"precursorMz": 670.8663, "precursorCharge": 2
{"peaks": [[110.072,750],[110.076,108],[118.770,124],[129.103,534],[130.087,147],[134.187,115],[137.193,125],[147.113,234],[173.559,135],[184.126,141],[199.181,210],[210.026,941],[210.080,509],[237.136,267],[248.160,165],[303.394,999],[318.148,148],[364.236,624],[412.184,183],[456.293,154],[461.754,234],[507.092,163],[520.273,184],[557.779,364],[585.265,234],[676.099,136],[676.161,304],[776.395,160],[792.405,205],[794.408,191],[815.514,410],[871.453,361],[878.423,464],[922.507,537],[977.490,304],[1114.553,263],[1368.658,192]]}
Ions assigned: 110.072 = H immonium, 129.103 = y1-H2O, 130.087 = y1-NH3, 147.113 = y1, 199.181 = a2, 248.160 = y2, 364.236 = b3, 520.273 = y5, 557.779 = y10²⁺, 878.423 = y8, 977.490 = y9, 1114.553 = y10
Best hit: ILHVDKDGTNTK (prob. 99%)
Calculated mass: 1339.7096 Da
Share of listed intensity explained: 37%
Bonds covered: 6 of 11
Order taken from the database: D5-D7, G8-N10

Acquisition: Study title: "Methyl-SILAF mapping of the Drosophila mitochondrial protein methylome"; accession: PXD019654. Sample species: Drosophila melanogaster. Digestion protease: trypsin. How were the ions fragmented? By HCD.